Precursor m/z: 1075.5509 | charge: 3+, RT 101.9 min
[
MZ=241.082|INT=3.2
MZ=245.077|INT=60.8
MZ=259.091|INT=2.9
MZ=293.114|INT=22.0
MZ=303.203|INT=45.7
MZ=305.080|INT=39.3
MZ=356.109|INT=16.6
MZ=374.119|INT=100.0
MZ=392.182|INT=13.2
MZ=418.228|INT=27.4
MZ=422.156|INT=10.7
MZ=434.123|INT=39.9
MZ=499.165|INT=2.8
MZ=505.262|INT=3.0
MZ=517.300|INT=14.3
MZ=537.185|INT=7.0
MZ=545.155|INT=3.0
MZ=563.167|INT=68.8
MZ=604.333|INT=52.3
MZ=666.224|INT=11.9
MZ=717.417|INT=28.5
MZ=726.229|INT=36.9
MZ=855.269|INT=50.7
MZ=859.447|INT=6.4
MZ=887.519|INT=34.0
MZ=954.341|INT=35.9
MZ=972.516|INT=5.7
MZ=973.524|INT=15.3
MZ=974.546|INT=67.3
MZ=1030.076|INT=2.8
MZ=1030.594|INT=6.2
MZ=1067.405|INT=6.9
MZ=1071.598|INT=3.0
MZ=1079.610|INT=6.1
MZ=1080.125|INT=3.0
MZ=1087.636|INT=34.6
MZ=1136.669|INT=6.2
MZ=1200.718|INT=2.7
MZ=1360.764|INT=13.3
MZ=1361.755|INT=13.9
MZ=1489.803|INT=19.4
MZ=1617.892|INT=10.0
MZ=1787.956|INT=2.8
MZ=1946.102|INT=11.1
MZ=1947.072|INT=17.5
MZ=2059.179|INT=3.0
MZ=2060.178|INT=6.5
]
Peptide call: (ac)-M(ox)DEEYEVIVLGTGLKEC(cam)ILSGLLSVDGVK
Confidence: confident
Modified residues: acetylation on the N-terminus, oxidation on M1 and carbamidomethylation on C17
Formula: C141H234N32O49S2
Theoretical neutral mass: 3223.6244 Da
Mass error: +2.0 ppm
Bonds covered: 21 of 28
Organism: Arabidopsis thaliana
Observed mass: 3223.631 Da
Peak identities:
b2-CH4SO: 241.08
int DE: 245.08
int EE: 259.09
int EY: 293.11
y3: 303.20
b2: 305.08
int DEE-H2O: 356.11
int DEE: 374.12
int YEV: 392.18
y4: 418.23
int EEY: 422.16
b3: 434.12
b4-CH4SO: 499.17
int YEVI: 505.26
y5: 517.30
int DEEY: 537.19
b4-H2O: 545.16
b4: 563.17
y6: 604.33
y7: 717.42
b5: 726.23
b6: 855.27
y9: 887.52
b7: 954.34
y19 2+: 973.52
y10: 974.55
y20 2+: 1030.08
b8: 1067.41
y21 2+: 1079.61
y11: 1087.64
y12: 1200.72
y13: 1360.76
y14: 1489.80
y15: 1617.89
y20: 2059.18
y20 isotope: 2060.18

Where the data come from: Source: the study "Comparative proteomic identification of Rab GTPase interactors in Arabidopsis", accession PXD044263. Sample source (organism): Arabidopsis thaliana. The sample: strain: Col-0; material: roots; treatment: naphthyl acetic acid; dose: 5 µM; time: 3 days after treatment (17 days growth); medium: 0.3x Murashige and Skoog, 1% sucrose, liquid; extract: anti-GFP co-immunoprecipitation of crosslinked microsomes. The peptides result from digestion with trypsin. Analysis was carried out on Q Exactive.